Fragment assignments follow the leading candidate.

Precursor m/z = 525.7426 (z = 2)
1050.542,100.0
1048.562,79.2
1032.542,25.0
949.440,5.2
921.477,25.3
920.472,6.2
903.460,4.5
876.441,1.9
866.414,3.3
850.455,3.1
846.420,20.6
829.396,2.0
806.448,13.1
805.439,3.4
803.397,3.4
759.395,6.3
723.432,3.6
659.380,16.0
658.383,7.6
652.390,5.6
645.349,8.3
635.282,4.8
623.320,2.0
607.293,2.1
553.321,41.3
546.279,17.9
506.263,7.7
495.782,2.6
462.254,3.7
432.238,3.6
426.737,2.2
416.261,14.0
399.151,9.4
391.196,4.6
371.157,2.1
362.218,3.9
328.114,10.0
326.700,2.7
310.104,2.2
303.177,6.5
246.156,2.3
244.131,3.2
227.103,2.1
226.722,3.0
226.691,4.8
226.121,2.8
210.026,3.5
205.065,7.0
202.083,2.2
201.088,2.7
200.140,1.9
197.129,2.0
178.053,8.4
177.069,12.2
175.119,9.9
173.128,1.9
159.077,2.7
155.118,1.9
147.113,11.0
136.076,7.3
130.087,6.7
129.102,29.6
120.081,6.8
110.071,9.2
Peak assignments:
ion	m/z
y1 +R	175.119
y2 +A	246.156
y3 +W	432.238
y4 +N	546.279
y5 +V	645.349
y6 +N	759.395
y7 +S	846.420
y8 +C	949.440
b2 +TC	205.065
y7-NH3	829.396
a2	177.069
Possible identities:
1) TCSNVNWAR	almost certain, 99%
PTMs: none | Monoisotopic mass: 1049.4713 Da | Precursor mass error: -0.6 ppm | Share of listed intensity explained: 15% | Cleavages seen: 8 of 8 | Protein match: Zinc finger Ran-binding domain-containing protein 2 (ZRANB2, O95218) | Organism: Homo sapiens | Observed mass: 1049.471 Da

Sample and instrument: Source organism: Homo sapiens. Recorded for this sample: material: cell lysate immunoprecipitate; genotype: USP20-Flag overexpression; treatment: control IgG pull-down. enzyme=trypsin. Spectra were acquired on Orbitrap Exploris 480. Fragment m/z values are singly charged equivalents where a charge could be assigned, and as recorded otherwise.